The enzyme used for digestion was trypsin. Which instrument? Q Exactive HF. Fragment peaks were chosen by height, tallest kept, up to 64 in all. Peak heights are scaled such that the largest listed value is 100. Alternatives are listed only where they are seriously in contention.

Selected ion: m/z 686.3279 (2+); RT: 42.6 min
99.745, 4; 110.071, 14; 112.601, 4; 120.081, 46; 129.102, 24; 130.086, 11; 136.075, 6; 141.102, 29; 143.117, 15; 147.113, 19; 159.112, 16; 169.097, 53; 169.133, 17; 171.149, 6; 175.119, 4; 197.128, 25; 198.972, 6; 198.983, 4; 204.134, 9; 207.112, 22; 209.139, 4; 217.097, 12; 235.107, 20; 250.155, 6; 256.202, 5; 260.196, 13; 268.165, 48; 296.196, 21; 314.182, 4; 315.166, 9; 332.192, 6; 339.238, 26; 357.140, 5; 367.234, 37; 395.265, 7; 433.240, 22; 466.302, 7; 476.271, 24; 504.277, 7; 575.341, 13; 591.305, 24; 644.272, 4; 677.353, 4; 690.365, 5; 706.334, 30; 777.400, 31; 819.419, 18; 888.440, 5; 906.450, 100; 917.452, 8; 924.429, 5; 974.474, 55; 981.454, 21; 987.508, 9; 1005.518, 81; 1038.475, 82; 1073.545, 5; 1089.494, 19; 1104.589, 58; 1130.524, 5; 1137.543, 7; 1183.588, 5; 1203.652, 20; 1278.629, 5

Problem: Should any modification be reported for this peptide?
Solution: Yes, it bears oxidation on M6.

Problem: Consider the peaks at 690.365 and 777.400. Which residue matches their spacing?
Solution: The residue matching the gap of 87.035 is serine (S), residue mass 87.032.

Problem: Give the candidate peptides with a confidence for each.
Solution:
  FSVGGM(+15.99)SDVSEIK - 99%

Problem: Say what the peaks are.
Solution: 147.113 [y1 +K], 260.196 [y2 +I], 476.271 [y4 +SE], 575.341 [y5 +V], 690.365 [y6 +D], 777.400 [y7 +S], 924.429 [y8 +M(+15.99)], 981.454 [y9 +G], 1038.475 [y10 +G], 1137.543 [y11 +V], 235.107 [b2 +FS], 129.102 [y1-H2O], 130.086 [y1-NH3], 917.452 [y9-CH4SO], 974.474 [y10-CH4SO], 1073.545 [y11-CH4SO], 217.097 [b2-H2O], 207.112 [a2], 120.081 [immonium F]
Looks chimeric with: APVVVSIDSATQGK [z=2] - 169.097 [b2], 204.134 [y2], 268.165 [b3], 332.192 [y3], 367.234 [b4], 433.240 [y4], 466.302 [b5], 504.277 [y5], 591.305 [y6], 706.334 [y7], 819.419 [y8], 906.450 [y9], 1005.518 [y10], 1104.589 [y11], 1203.652 [y12]